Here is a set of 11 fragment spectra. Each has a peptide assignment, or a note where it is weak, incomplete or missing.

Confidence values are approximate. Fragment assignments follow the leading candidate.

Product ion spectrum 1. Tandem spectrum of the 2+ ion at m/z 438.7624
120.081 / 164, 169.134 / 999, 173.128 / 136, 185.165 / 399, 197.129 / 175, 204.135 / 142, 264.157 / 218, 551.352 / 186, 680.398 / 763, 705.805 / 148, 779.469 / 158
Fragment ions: no ion series assigned
Hits: none found
Precursor neutral mass: 875.510 Da

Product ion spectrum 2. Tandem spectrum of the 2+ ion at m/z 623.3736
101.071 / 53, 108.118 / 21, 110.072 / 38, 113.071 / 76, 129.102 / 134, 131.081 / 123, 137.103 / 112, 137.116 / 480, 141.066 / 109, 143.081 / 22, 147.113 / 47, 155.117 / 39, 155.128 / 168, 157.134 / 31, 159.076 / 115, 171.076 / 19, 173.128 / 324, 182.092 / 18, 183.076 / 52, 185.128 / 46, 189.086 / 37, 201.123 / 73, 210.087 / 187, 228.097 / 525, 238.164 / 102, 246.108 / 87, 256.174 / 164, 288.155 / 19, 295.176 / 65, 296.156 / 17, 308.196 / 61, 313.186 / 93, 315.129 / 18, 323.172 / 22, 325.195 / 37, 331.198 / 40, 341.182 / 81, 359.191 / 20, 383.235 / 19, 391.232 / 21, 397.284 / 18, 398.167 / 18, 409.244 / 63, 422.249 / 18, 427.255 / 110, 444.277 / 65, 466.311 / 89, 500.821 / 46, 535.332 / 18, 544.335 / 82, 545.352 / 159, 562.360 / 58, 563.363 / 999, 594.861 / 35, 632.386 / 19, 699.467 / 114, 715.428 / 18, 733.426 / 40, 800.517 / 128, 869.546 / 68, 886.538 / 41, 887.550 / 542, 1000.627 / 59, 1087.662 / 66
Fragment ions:
y1 +K[Label:13C(6)15N(2)] 155.128
y2 +T 256.174
y4 +PL 466.311
y5 +P 563.363
y6 +K[Label:13C(6)15N(2)] 699.467
y7 +T 800.517
y8 +S 887.550
y8^2+ 444.277
y9 +I 1000.627
y9^2+ 500.821
y10 +S 1087.662
y10^2+ 544.335
y11^2+ +T 594.861
b2 +GT 159.076
b3 +S 246.108
b4 +I 359.191
y1-H2O 137.116
y2-H2O 238.164
y5-H2O 545.352
y8-H2O 869.546
y10-H2O^2+ 535.332
b2-H2O 141.066
b3-H2O 228.097
b4-H2O 341.182
a2 131.081
a4 331.198
internal TS-H2O 171.076
internal SI-CO 173.128
internal TS 189.086
internal SI 201.123
internal SIS 288.155
internal PPL 308.196
internal STK[Label:13C(6)15N(2)] 325.195
internal PPLT 409.244
internal STK[Label:13C(6)15N(2)]P 422.249
Hits:
1. GTSISTK[Label:13C(6)15N(2)]PPLTK[Label:13C(6)15N(2)] (prob. 99%)
Chemical formula: C42[13C]12H96N10[15N]4O18 | Calculated monoisotopic mass: 1244.7311 Da | Explained intensity: 78% | Backbone bonds with an ion: 10 of 11 | Precursor neutral mass: 1244.733 Da | Residues whose order the peaks leave open: P9-L10

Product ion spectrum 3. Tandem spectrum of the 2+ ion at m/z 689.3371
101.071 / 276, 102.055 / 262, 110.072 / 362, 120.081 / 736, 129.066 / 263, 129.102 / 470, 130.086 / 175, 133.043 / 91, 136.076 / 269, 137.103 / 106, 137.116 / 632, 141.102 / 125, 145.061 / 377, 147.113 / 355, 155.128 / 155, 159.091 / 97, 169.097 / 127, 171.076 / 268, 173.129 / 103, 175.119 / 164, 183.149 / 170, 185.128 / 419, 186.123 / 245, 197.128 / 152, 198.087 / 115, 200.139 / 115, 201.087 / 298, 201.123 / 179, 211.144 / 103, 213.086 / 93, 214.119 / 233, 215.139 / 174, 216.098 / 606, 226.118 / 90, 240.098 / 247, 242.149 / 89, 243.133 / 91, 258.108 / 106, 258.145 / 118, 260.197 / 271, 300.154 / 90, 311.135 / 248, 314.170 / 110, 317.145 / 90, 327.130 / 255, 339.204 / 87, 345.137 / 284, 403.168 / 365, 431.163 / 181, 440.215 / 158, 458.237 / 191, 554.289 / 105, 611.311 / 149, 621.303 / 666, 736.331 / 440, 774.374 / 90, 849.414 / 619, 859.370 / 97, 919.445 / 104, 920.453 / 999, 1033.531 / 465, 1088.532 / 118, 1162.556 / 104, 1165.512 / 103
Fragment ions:
y1 +R[Label:13C(6)15N(4)] 185.128
y3 +LC[Carbamidomethyl] 458.237
y4 +Y 621.303
y5 +D 736.331
y6 +L 849.414
b2 +SG 145.061
b3 +A 216.098
b4 +E 345.137
b10 1033.531
b3-H2O 198.087
b4-H2O 327.130
b5-H2O 440.215
a4 317.145
internal GAE-H2O 240.098
internal GAE 258.108
internal ALD 300.154
internal AEL 314.170
imm E 102.055
imm C(cam) 133.043
imm Y 136.076
Hits:
1. SGAELALDYLC[Carbamidomethyl]R[Label:13C(6)15N(4)] (prob. 99%)
Chemical formula: C52[13C]6H94N12[15N]4O20S | Calculated monoisotopic mass: 1376.6634 Da | Explained intensity: 38% | Backbone bonds with an ion: 9 of 11 | Precursor neutral mass: 1376.660 Da | Residues whose order the peaks leave open: S1-G2, L5-A6

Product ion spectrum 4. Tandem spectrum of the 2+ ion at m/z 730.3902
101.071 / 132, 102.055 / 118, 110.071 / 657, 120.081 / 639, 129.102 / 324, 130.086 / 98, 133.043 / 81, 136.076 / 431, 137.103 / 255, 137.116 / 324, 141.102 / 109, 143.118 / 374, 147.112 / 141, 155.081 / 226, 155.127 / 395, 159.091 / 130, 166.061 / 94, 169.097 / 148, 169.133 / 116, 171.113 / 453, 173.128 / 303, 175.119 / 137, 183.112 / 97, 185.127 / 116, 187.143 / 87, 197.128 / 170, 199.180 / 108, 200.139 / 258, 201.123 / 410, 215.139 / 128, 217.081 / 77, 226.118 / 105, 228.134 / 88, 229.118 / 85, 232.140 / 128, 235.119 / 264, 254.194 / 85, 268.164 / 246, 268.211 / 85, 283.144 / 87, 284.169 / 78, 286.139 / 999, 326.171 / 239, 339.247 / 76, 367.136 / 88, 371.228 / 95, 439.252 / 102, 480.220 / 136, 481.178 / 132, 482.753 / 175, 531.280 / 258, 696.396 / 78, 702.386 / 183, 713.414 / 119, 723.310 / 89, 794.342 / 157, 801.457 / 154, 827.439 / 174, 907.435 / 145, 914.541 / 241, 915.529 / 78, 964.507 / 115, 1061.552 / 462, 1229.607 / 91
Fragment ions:
y1 +K[Label:13C(6)15N(2)] 155.127
y2 +L 268.211
y3 +A 339.247
y6 +DIE 696.396
y7 +M 827.439
y8 +H 964.507
y8^2+ 482.753
y9 +P 1061.552
y9^2+ 531.280
b2 +AV 171.113
b3 +D 286.139
y1-H2O 137.116
a2 143.118
internal DIP 326.171
internal PHMDIE 723.310
imm E 102.055
imm H 110.071
Hits:
1. AVDIPHMDIEALK[Label:13C(6)15N(2)] (prob. 99%)
Chemical formula: C58[13C]6H106N14[15N]2O20S | Calculated monoisotopic mass: 1458.7632 Da | Explained intensity: 40% | Backbone bonds with an ion: 9 of 12 | Precursor neutral mass: 1458.766 Da | Residues whose order the peaks leave open: A1-V2, D8-E10

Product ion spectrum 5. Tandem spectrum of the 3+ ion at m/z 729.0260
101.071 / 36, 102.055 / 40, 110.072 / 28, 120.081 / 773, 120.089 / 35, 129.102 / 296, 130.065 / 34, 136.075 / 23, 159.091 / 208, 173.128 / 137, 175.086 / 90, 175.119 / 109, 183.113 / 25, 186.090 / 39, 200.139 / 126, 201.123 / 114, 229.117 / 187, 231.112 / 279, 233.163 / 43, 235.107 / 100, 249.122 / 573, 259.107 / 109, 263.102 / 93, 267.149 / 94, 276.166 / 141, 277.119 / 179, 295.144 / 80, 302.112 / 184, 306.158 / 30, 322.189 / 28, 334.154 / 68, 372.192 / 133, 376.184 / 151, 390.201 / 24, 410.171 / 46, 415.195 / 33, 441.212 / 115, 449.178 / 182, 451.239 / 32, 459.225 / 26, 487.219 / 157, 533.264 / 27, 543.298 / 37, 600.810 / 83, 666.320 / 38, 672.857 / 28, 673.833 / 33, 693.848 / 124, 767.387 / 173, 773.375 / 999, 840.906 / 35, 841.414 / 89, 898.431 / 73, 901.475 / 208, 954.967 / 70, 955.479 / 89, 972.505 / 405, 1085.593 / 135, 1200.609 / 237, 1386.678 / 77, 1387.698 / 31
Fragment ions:
y1 +R 175.119
y2 +T 276.166
y4 +QE 533.264
y6 +PE[Methyl] 773.375
y7 +K 901.475
y7^2+ 451.239
y8 +A 972.505
y9 +I 1085.593
y9^2+ 543.298
y10 +D 1200.609
y10^2+ 600.810
y11 +W 1386.678
y11^2+ 693.848
y12^2+ +F 767.387
y13^2+ +F 840.906
y14^2+ +D 898.431
y15^2+ +L 954.967
b2 +EF 277.119
b3 +L 390.201
y8-NH3 955.479
b2-H2O 259.107
b3-H2O 372.192
b4-H2O 487.219
a1 102.055
a2 249.122
internal AK 200.139
internal LD-CO 201.123
internal LD 229.117
internal DF-CO 235.107
internal DF 263.102
internal FF-CO 267.149
internal FF 295.144
internal WD 302.112
internal FW-CO 306.158
internal FW 334.154
internal FLD 376.184
internal DFF 410.171
internal WDI 415.195
internal FWD 449.178
imm Q 101.071
imm F 120.081
imm W 159.091
Hits:
1. EFLDFFWDIAKPE[Methyl]QETR (prob. 85%)
Chemical formula: C103H145N23O30 | Calculated monoisotopic mass: 2184.0528 Da | Explained intensity: 83% | Backbone bonds with an ion: 13 of 16 | Precursor neutral mass: 2184.056 Da | Residues whose order the peaks leave open: E1-F2, P12-E13, Q14-E15

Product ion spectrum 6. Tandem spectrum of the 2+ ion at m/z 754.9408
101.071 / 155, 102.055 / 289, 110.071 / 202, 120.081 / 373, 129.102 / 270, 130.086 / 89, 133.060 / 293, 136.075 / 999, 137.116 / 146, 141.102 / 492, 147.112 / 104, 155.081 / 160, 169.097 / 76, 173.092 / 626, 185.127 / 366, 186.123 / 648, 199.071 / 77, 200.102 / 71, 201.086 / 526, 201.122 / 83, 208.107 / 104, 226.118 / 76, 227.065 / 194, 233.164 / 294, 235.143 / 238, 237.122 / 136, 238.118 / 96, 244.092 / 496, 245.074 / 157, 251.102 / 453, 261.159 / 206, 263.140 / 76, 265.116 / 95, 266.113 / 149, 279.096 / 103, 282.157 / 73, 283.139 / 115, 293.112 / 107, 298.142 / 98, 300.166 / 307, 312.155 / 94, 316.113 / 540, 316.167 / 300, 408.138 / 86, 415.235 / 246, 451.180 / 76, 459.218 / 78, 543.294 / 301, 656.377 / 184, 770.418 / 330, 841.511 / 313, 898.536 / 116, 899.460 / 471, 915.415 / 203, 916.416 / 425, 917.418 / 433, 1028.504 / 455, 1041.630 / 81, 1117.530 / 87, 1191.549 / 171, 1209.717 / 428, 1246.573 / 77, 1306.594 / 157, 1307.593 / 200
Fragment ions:
y1 +K 147.112
y8 841.511
y10 +SL 1041.630
y12 +PA 1209.717
b2 +K[Carbamidomethyl]N 300.166
y1-H2O 129.102
y1-NH3 130.086
b2-H2O 282.157
b2-NH3 283.139
imm Q 101.071
Hits:
1. K[Carbamidomethyl]NPASLPLTQAALK (prob. 40%)
Precursor neutral mass: 1507.867 Da

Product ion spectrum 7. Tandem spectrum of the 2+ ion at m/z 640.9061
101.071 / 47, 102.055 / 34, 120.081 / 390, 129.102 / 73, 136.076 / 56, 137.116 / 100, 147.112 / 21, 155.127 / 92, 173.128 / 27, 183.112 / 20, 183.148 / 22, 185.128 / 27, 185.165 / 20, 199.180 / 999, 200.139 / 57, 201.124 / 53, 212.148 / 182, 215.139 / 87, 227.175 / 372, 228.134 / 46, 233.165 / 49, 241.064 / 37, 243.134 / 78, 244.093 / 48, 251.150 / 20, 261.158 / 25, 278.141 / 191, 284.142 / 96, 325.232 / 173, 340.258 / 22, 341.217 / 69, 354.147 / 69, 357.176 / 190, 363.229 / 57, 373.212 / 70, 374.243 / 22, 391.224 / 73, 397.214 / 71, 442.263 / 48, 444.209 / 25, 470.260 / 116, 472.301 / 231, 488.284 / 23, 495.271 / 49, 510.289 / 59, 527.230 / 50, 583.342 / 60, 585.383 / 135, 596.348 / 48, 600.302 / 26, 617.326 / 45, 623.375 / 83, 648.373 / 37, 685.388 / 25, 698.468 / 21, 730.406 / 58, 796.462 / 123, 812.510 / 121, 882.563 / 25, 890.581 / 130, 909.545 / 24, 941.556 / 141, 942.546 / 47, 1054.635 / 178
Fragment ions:
y1 +K[Label:13C(6)15N(2)] 155.127
y2 +G 212.148
y3 +L 325.232
y4 +F 472.301
y5 +L 585.383
y6 +I 698.468
y7 +N 812.510
y8 +E 941.556
y9 +I 1054.635
b2 +LI 227.175
b3 +I 340.258
b5 +EN 583.342
y1-H2O 137.116
a2 199.180
internal NI-CO 200.139
internal IE-CO 215.139
internal NI 228.134
internal LF-CO 233.165
internal IE 243.134
internal EN 244.093
internal LF 261.158
internal NIL 341.217
internal IEN 357.176
internal ILF 374.243
internal IIEN 470.260
internal NILF 488.284
imm E 102.055
imm F 120.081
Hits:
1. LIIENILFLGK[Label:13C(6)15N(2)] (prob. 99%)
Chemical formula: C56[13C]6H105N11[15N]2O15 | Calculated monoisotopic mass: 1279.7995 Da | Explained intensity: 68% | Backbone bonds with an ion: 9 of 10 | Precursor neutral mass: 1279.798 Da | Residues whose order the peaks leave open: none

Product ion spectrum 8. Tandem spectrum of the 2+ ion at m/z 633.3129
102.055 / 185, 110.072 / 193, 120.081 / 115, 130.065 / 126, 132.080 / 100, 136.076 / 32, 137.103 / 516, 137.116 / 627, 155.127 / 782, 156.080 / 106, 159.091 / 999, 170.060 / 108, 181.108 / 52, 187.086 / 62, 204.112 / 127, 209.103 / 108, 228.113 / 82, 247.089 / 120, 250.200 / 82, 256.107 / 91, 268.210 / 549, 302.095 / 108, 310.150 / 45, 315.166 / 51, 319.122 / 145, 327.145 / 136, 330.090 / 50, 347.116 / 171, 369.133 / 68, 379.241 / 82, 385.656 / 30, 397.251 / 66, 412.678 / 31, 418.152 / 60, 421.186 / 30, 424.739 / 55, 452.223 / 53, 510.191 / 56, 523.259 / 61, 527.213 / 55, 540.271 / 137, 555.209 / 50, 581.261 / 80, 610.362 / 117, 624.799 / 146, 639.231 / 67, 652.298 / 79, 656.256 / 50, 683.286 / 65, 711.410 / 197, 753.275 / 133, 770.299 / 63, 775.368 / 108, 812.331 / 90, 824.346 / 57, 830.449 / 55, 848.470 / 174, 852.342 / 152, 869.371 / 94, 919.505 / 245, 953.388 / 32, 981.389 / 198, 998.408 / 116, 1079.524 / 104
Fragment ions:
y1 +K[Label:13C(6)15N(2)] 155.127
y2 +L 268.210
y3 +E 397.251
y5 +NV 610.362
y6 +T 711.410
y7 +H 848.470
y7^2+ 424.739
y8 +A 919.505
y9 +C[Carbamidomethyl] 1079.524
y9^2+ 540.271
b2 +WC[Carbamidomethyl] 347.116
b3 +A 418.152
b4 +H 555.209
b5 +T 656.256
b6 +N 770.299
b6^2+ 385.656
b7 +V 869.371
b8 +E 998.408
y1-H2O 137.116
y2-H2O 250.200
y3-H2O 379.241
y7-H2O 830.449
b6-NH3 753.275
b7-NH3 852.342
b8-NH3 981.389
a2 319.122
a4 527.213
parent-NH3^2+ 624.799
internal AH-CO 181.108
internal AH 209.103
internal AHT 310.150
internal TNV 315.166
internal C[Carbamidomethyl]AH 369.133
internal HTNV 452.223
imm E 102.055
imm H 110.072
imm W 159.091
Hits:
1. WC[Carbamidomethyl]AHTNVELK[Label:13C(6)15N(2)] (prob. 99%)
Chemical formula: C49[13C]6H84N14[15N]2O16S | Calculated monoisotopic mass: 1264.6114 Da | Explained intensity: 71% | Backbone bonds with an ion: 9 of 9 | Precursor neutral mass: 1264.611 Da | Residues whose order the peaks leave open: none

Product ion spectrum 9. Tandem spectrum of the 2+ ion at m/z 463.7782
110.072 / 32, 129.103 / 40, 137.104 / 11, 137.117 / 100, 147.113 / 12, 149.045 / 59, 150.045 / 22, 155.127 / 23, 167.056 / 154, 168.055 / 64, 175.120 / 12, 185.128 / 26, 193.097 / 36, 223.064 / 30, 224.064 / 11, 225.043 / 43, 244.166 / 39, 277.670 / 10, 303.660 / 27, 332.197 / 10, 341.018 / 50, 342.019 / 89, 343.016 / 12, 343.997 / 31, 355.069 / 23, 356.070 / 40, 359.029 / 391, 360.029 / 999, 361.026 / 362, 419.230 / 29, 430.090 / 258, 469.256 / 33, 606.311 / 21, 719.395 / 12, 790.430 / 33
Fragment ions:
y1 +R[Label:13C(6)15N(4)] 185.128
y2 +F 332.197
y3 +H 469.256
y4 +H 606.311
y4^2+ 303.660
y5 +L 719.395
y6 +A 790.430
imm H 110.072
Hits:
1. K[Label:13C(6)15N(2)]ALHHFR[Label:13C(6)15N(4)] (prob. 90%)
Chemical formula: C30[13C]12H65N9[15N]6O8 | Calculated monoisotopic mass: 925.5365 Da | Explained intensity: 6% | Backbone bonds with an ion: 6 of 6 | Precursor neutral mass: 925.542 Da | Residues whose order the peaks leave open: none

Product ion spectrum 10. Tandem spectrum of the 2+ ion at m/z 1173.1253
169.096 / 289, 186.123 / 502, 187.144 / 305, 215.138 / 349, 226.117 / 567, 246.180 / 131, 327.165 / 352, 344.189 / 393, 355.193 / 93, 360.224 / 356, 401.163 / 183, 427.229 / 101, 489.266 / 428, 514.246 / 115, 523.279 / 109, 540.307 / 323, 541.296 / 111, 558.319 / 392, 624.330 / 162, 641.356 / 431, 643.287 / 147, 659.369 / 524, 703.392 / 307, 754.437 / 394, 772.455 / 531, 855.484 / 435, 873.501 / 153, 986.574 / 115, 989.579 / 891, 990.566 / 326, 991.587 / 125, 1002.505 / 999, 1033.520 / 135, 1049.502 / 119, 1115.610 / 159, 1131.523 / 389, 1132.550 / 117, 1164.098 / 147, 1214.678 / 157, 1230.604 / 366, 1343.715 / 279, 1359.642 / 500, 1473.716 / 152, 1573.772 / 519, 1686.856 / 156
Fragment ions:
y2 +VK 246.180
y3 +N 360.224
y4 +E 489.266
y6 +TI 703.392
y9 +PSD 1002.505
y10 +E 1131.523
y11 +V 1230.604
y12 +E 1359.642
y14 +TL 1573.772
y15 +I 1686.856
b5 558.319
b6 +T 659.369
b7 +I 772.455
b8 +T 873.501
b9 +L 986.574
b10 +E 1115.610
b11 +V 1214.678
b12 +E 1343.715
b3-H2O 355.193
b5-H2O 540.307
b5-NH3 541.296
b6-H2O 641.356
b7-H2O 754.437
b8-H2O 855.484
parent-H2O^2+ 1164.098
internal GK 186.123
internal LT-CO 187.144
internal LT 215.138
internal PSDT 401.163
internal PSDTI 514.246
internal PSDTIE 643.287
Hits:
1. [Carbamidomethyl]-TLTGKTITLEVEPSDTIENVK (prob. 45%)
2. TLTGK[Carbamidomethyl]TITLEVEPSDTIENVK (prob. 25%)
Precursor neutral mass: 2344.236 Da

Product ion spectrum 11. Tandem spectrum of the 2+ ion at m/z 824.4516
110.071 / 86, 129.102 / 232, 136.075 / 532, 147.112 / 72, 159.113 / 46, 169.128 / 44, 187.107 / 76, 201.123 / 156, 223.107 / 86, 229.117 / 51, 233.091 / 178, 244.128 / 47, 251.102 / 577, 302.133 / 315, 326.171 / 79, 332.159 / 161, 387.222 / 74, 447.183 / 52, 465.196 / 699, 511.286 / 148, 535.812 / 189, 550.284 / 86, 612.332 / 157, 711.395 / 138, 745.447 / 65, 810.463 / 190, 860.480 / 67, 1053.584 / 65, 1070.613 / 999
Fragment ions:
y1 +K 147.112
y6 745.447
y7 +D 860.480
y9 +PL 1070.613
y9^2+ 535.812
b2 +YS 251.102
b4 +VD 465.196
y1-H2O 129.102
y2-NH3 244.128
y9-NH3 1053.584
b2-H2O 233.091
b3-H2O 332.159
b4-H2O 447.183
a2 223.107
internal SV-CO 159.113
internal SV 187.107
internal TV 201.123
internal DI 229.117
internal SVD 302.133
internal DIP 326.171
internal PLDK[Carbamidomethyl] 511.286
internal PLDK[Carbamidomethyl]T 612.332
imm Y 136.075
Hits:
1. YSVDIPLDK[Carbamidomethyl]TVVNK (prob. 30%)
2. YSVDIPLD[Carbamidomethyl]KTVVNK (prob. 5%)
Precursor neutral mass: 1646.889 Da

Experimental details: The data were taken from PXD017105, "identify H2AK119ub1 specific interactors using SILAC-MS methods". The analysed material came from Homo sapiens. Sample conditions: strain: HEK293T; material: nuclear extract pull-down; extract: mononucleosome pull-down, in-gel digest; bait: H2AK119ub1 mononucleosome and unmodified H2A mononucleosome mixed. Proteolysis: trypsin. Spectra were acquired by HCD fragmentation; the instrument was Q Exactive.